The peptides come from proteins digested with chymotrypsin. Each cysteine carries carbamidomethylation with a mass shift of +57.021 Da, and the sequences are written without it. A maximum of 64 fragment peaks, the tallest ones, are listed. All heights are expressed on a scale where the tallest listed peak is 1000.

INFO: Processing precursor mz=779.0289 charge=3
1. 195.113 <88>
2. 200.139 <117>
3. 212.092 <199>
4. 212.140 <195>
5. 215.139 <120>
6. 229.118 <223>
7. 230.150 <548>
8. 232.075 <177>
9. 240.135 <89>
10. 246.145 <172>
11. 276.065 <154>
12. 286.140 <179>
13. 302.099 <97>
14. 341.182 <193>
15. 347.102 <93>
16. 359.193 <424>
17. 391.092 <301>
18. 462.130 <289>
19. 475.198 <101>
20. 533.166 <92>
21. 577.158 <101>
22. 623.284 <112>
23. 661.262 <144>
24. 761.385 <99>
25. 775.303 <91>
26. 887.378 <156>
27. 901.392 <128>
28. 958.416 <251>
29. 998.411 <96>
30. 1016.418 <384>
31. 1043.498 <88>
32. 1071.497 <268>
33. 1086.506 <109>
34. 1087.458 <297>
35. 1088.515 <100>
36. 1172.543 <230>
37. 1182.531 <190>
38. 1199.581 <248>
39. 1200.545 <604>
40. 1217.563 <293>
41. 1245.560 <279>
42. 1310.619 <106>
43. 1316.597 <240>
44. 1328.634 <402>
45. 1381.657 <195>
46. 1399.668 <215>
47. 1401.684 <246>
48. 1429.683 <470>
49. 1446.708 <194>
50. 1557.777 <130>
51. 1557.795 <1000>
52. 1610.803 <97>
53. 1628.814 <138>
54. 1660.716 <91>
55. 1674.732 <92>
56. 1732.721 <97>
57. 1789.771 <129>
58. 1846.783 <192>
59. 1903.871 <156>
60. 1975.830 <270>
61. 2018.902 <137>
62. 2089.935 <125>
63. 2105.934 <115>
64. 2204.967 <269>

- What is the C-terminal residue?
  L/I, leucine or isoleucine.

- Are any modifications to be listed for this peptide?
  No, there is none to report.

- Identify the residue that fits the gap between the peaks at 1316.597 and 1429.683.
  The spacing of 113.086 matches leucine or isoleucine (L/I), whose residue mass is 113.084.

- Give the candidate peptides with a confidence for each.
  TKELEEERDDALKACDDANI (confidence 99%)

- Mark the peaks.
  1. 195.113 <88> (?)
2. 200.139 <117> (?)
3. 212.092 <199> (?)
4. 212.140 <195> (b2-H2O)
5. 215.139 <120> (?)
6. 229.118 <223> (y2-NH3)
7. 230.150 <548> (b2)
8. 232.075 <177> (?)
9. 240.135 <89> (?)
10. 246.145 <172> (y2)
11. 276.065 <154> (?)
12. 286.140 <179> (?)
13. 302.099 <97> (internal DDA)
14. 341.182 <193> (b3-H2O)
15. 347.102 <93> (internal ACD)
16. 359.193 <424> (b3)
17. 391.092 <301> (internal CDD)
18. 462.130 <289> (internal ACDD)
19. 475.198 <101> (internal KACD)
20. 533.166 <92> (?)
21. 577.158 <101> (?)
22. 623.284 <112> (b10++)
23. 661.262 <144> (?)
24. 761.385 <99> (?)
25. 775.303 <91> (?)
26. 887.378 <156> (?)
27. 901.392 <128> (?)
28. 958.416 <251> (?)
29. 998.411 <96> (?)
30. 1016.418 <384> (?)
31. 1043.498 <88> (?)
32. 1071.497 <268> (?)
33. 1086.506 <109> (?)
34. 1087.458 <297> (?)
35. 1088.515 <100> (?)
36. 1172.543 <230> (?)
37. 1182.531 <190> (?)
38. 1199.581 <248> (?)
39. 1200.545 <604> (?)
40. 1217.563 <293> (a10)
41. 1245.560 <279> (b10)
42. 1310.619 <106> (?)
43. 1316.597 <240> (b11)
44. 1328.634 <402> (?)
45. 1381.657 <195> (?)
46. 1399.668 <215> (?)
47. 1401.684 <246> (a12)
48. 1429.683 <470> (b12)
49. 1446.708 <194> (?)
50. 1557.777 <130> (b13)
51. 1557.795 <1000> (?)
52. 1610.803 <97> (b14-H2O)
53. 1628.814 <138> (b14)
54. 1660.716 <91> (?)
55. 1674.732 <92> (?)
56. 1732.721 <97> (?)
57. 1789.771 <129> (?)
58. 1846.783 <192> (y16-NH3)
59. 1903.871 <156> (b16)
60. 1975.830 <270> (?)
61. 2018.902 <137> (b17)
62. 2089.935 <125> (b18)
63. 2105.934 <115> (y18)
64. 2204.967 <269> (?)